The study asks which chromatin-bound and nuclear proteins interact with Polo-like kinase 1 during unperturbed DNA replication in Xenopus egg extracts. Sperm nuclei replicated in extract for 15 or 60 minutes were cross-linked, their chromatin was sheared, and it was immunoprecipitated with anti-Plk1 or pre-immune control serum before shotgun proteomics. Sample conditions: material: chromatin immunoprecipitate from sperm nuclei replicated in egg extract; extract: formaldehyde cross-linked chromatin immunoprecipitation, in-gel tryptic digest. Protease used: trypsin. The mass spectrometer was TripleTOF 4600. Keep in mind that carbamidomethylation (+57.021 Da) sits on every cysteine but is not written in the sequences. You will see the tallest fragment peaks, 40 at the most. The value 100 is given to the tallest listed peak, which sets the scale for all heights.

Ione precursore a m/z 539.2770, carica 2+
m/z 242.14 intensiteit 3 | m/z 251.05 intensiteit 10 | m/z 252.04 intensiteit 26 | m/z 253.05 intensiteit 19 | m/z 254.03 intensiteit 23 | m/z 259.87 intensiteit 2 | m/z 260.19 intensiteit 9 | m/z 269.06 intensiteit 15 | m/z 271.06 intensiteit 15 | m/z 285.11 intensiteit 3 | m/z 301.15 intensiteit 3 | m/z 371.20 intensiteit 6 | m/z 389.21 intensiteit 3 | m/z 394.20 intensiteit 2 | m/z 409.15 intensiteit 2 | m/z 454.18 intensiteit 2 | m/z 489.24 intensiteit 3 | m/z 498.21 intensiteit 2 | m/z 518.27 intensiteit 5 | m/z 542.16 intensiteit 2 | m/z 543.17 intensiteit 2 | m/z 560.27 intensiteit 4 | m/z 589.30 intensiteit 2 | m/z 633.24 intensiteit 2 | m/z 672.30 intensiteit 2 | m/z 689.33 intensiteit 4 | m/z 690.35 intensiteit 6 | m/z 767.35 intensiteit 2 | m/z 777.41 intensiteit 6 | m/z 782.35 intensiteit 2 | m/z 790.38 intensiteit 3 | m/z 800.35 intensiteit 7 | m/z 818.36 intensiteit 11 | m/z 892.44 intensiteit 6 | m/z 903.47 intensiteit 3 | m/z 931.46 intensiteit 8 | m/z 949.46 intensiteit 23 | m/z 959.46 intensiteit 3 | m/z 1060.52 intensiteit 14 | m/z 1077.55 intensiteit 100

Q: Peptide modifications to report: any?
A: Modifications to report: none.

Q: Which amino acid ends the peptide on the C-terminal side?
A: Lysine, written K.

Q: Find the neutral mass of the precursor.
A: Mass (neutral) 1076.539 Da, computed as (m/z − 1.00728) × 2.

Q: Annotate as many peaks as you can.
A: prec 1077.55, y9 949.46, b8 818.36, y2 260.19, b9 931.46, b8-H2O 800.35, y7 777.41, y8 892.44, b6 560.27, b7 689.33, b3 301.15, y7++ 389.21, b5 489.24, b7-NH3 672.30

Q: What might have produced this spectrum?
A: {"KGDSTAEELK": "almost certain, 99%"}